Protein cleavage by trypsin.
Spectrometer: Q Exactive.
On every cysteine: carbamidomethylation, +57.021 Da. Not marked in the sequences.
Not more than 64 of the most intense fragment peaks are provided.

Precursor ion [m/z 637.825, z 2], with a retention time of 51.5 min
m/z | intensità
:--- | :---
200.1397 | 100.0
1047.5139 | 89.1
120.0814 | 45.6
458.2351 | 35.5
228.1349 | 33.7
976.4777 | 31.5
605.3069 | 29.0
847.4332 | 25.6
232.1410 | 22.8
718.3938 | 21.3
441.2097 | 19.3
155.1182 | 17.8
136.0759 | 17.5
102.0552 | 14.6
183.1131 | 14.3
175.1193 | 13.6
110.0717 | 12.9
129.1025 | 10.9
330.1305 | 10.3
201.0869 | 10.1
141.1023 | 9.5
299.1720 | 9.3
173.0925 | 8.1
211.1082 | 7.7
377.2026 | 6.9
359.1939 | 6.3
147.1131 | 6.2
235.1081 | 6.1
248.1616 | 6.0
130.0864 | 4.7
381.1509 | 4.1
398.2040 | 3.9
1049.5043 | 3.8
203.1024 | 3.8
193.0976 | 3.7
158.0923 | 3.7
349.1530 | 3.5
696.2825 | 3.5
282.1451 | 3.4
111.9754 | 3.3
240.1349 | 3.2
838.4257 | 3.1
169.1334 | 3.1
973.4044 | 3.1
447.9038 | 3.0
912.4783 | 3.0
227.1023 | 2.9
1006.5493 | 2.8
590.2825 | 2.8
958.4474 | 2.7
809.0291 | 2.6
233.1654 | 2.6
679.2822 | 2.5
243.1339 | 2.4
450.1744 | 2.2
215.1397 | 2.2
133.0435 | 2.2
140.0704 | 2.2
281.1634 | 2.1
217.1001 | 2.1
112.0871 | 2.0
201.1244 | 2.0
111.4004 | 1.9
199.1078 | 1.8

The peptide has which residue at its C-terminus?
Arginine, written R.

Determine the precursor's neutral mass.
Neutral mass = 2 × (m/z − 1.00728) = 1273.635 Da.

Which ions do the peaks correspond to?
175.1193 = y1+ +R, 232.1410 = y2+ +G, 458.2351 = y4+ +PE, 605.3069 = y5+ +F, 718.3938 = y6+ +L, 847.4332 = y7+ +E, 976.4777 = y8+ +E, 1047.5139 = y9+ +A, 228.1349 = b2+ +NI, 299.1720 = b3+ +A, 158.0923 = y1-NH3+, 441.2097 = y4-NH3+, 211.1082 = b2-NH3+, 281.1634 = b3-H2O+, 282.1451 = b3-NH3+, 200.1397 = a2+, 173.0925 = int. AE-CO, 199.1078 = int. PE-CO, 201.0869 = int. AE, 215.1397 = int. EL-CO, 227.1023 = int. PE, 243.1339 = int. EL, 330.1305 = int. AEE, 102.0552 = E immonium, 112.0871 = R-NH3 immonium, 120.0814 = F immonium

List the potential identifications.
NIAEELFPEGR
Probability: 99%

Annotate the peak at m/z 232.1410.
That peak, m/z 232.1410, is y2+: the last 2 residues (GR), charge 1+.

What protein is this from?
Permease (TPE_0415, S6A2R8, Treponema pedis), residues 154 to 164.